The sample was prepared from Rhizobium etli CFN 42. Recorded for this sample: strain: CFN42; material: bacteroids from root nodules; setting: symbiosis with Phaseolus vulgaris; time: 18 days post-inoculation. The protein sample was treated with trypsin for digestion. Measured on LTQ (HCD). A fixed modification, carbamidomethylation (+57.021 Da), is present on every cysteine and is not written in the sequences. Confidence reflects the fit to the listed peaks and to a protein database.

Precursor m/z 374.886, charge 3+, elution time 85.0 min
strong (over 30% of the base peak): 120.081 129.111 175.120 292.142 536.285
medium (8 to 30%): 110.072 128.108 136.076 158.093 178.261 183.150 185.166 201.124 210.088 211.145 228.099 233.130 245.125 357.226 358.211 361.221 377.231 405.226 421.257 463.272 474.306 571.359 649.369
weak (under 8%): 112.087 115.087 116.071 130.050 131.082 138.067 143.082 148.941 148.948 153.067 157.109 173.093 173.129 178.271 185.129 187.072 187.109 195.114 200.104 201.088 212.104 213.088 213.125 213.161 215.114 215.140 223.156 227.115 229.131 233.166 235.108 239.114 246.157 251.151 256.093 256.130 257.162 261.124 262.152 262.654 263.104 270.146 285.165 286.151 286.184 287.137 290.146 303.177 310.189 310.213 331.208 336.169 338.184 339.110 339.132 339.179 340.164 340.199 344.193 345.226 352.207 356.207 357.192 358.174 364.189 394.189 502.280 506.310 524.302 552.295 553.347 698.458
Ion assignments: 175.120 [y1], 262.152 [y2], 361.221 [y3], 474.306 [y4], 571.359 [y5], 286.184 [y5^2], 292.142 [b3], 405.226 [b4], 552.295 [b5], 157.109 [y1-H2O], 158.093 [y1-NH3], 245.125 [y2-NH3], 344.193 [y3-NH3], 553.347 [y5-H2O], 377.231 [a4], 524.302 [a5], 310.213 [int(PLV)], 110.072 [imm H], 112.087 [imm R-NH3], 120.081 [imm F]
Proposed sequence: PGHIFPLVSR, 0.99
Mods: none
Formula: C53H83N15O12
Calculated monoisotopic mass: 1121.6346 Da
Cleavages seen: 7 of 9
Observed mass: 1121.636 Da
Residues the ladder does not order: P1-H3